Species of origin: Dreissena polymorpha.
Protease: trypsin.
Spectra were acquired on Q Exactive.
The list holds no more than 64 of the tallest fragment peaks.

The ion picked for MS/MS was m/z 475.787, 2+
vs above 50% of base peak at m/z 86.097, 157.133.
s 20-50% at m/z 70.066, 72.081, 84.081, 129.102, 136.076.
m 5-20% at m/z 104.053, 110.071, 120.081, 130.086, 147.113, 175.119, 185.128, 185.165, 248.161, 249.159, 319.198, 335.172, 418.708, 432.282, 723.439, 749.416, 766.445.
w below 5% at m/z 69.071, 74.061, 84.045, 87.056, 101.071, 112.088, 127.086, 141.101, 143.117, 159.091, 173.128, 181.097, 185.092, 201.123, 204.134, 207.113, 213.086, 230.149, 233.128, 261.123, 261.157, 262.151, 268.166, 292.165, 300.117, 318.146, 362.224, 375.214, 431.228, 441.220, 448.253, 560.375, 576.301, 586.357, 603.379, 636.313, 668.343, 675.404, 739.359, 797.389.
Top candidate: AIYK(carb)IATK, 90%
Mods: carbamylation on K4
Chemical formula: C44H75N11O12
Share of listed intensity explained: 60%
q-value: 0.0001
Measured neutral mass: 949.559 Da
Peak identities: y(1) +K (147.113), y(2) +T (248.161), y(3) +A (319.198), y(4) +I (432.282), y(5) +K(carb) (603.379), y(6) +Y (766.445), b(2) +AI (185.128), y(1)-H2O (129.102), y(1)-NH3 (130.086), y(2)-H2O (230.149), y(5)-NH3 (586.357), y(6)-NH3 (749.416), y(6)-NH3^2+ (375.214), a(2) (157.133), int(YK(carb)) (335.172), int(IYK(carb)) (448.253), T immonium (74.061), K-NH3 immonium (84.081), L/I immonium (86.097), Y immonium (136.076)